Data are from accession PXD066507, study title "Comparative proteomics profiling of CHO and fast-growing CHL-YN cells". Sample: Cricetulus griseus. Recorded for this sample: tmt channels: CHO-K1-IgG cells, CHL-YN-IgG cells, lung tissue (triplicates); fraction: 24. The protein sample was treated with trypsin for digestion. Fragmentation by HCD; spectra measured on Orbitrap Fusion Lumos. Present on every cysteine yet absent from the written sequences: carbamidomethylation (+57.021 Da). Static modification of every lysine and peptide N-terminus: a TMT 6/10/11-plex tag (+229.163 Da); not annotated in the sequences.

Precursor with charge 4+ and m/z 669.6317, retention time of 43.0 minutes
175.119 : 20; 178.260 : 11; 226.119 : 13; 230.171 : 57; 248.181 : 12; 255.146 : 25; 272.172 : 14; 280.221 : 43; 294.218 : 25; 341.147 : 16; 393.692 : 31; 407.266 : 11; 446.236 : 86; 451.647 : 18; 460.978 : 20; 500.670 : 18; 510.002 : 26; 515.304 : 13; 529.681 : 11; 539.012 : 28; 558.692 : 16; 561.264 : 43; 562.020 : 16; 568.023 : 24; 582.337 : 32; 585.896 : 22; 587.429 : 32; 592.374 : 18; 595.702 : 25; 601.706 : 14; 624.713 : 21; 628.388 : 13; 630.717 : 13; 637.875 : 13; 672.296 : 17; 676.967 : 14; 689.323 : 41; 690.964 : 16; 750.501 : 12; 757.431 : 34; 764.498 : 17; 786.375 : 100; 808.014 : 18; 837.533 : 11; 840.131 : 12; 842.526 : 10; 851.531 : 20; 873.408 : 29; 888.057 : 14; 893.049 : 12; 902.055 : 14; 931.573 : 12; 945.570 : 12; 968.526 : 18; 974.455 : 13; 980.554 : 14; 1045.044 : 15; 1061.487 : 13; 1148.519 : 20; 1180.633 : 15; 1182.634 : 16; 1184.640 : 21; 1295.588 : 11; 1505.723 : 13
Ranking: {"KPEKPLFSSTSPQDSSPR": "99%"}
Modifications: only the fixed ones
Chemical formula: C110[13C]12H198N27[15N]3O36
Error: +2.9 ppm
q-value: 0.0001
Protein's organism: Cricetulus griseus
Residues the ladder does not order: P2-E3, P5-L6
Ion assignments:
y1	175.119
internal PQ	226.119
cleaved tag	230.171
y2-NH3	255.146
y2	272.172
b1++	294.218
internal PQD	341.147
y7++	393.692
b3++	407.266
y4	446.236
b6+++	460.978
b7+++	510.002
b8+++	539.012
y5	561.264
b9+++	568.023
b4++	585.896
b1	587.429
b10+++	601.706
b11+++	630.717
y6-NH3	672.296
y6	689.323
b6++	690.964
b7++	764.498
y7	786.375
b8++	808.014
b9-H2O++	842.526
b9++	851.531
y8	873.408
b10-H2O++	893.049
b10++	902.055
b11++	945.570
y9	974.455
y17++	1045.044
y10	1061.487
y11	1148.519
y12	1295.588
y14	1505.723
Looks chimeric with: EGVLEPNPVR (2+, m/z 669.88): b3 515.304, y5 582.337, b4 628.388, b5 757.431, b7 968.526, y9 980.554